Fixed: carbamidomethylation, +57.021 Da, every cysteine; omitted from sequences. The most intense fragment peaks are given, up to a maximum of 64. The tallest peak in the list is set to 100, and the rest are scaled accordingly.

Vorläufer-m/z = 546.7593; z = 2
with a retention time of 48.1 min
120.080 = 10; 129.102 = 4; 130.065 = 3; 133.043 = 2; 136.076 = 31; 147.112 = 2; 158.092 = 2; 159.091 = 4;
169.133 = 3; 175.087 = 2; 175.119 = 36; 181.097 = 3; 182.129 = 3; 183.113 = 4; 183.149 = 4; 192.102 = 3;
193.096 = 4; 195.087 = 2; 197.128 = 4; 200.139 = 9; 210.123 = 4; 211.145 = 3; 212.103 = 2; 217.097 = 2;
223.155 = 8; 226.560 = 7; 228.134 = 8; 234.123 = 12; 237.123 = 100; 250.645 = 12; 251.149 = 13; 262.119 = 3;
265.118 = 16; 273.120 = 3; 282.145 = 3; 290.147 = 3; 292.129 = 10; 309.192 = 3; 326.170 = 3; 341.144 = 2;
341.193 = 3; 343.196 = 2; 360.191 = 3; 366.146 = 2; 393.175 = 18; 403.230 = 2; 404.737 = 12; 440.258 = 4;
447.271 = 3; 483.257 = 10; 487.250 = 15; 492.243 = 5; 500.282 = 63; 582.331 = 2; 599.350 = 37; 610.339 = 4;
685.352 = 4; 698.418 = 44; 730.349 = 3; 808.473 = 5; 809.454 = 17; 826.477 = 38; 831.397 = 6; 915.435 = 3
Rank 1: NFTGWPNEK
Confidence in the match: fairly confident, 90%
Mods: none
Elemental formula: C50H69N13O15
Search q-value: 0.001
Source protein: ABC transporter substrate-binding protein (CBS1_02595, A0ABX5QQR4)
Taxon: Fervidobacterium changbaicum
Peak labels: 147.112 y1 +K; 487.250 y4 +PNE; 730.349 y6 +GW; 831.397 y7 +T; 262.119 b2 +NF; 129.102 y1-H2O; 234.123 a2; 120.080 immonium F; 159.091 immonium W
Another precursor seems to contribute: TYQVVPIDR, charge 2, m/z 545.80; its peaks: 175.119 y1; 265.118 b2; 290.147 y2; 393.175 b3; 403.230 y3; 492.243 b4; 500.282 y4; 599.350 y5; 698.418 y6; 826.477 y7

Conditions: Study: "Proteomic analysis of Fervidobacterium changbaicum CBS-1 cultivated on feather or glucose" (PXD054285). The analysed material came from Fervidobacterium changbaicum. Comparative shotgun proteomics of the thermophilic bacterium Fervidobacterium changbaicum CBS-1 grown anaerobically on chicken feather or glucose as sole carbon source. Cellular proteome and exoproteome were analysed to find enzymes involved in feather keratin degradation. The protease here was trypsin. Data acquired on Orbitrap Exploris 480.